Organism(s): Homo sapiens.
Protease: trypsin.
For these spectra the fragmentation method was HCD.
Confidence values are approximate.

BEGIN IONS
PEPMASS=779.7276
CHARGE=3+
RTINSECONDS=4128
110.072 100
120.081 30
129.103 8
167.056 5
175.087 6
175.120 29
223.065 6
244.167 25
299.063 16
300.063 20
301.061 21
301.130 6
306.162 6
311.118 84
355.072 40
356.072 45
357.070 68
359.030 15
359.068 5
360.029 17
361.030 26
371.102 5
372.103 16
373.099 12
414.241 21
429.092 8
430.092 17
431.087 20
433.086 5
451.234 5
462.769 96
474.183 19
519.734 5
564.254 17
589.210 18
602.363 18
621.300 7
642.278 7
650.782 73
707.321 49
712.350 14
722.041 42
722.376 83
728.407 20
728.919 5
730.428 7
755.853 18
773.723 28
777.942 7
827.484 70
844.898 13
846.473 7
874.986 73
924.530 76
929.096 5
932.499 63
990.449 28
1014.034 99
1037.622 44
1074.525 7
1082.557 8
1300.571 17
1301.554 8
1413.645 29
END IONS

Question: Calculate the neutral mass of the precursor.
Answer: 2336.161 Da, from (m/z − 1.00728) × 3.

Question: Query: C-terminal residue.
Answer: Arginine, R.

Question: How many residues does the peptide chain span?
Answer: It has 20 residues.

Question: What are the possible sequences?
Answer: {"(ac)-MHYDGHVRFDLPPQGSVLAR": "very high, 99%"}

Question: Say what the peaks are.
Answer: y1 (175.120), y6 (602.363), y7 (730.428), y8 (827.484), y8^2+ (414.241), y9 (924.530), y9^2+ (462.769), y10 (1037.622), y13^2+ (728.407), y14^2+ (777.942), y15^2+ (846.473), y16^2+ (874.986), y17^2+ (932.499), y18^2+ (1014.034), y19^2+ (1082.557), y19^3+ (722.041), b2 (311.118), b3 (474.183), b4 (589.210), b8^2+ (519.734), b10 (1300.571), b10^2+ (650.782), b11 (1413.645), b11^2+ (707.321), b12^2+ (755.853), b10-NH3^2+ (642.278), parent-H2O^3+ (773.723), int HY (301.130), H immonium (110.072), F immonium (120.081), y19^3+ M+1 (722.376)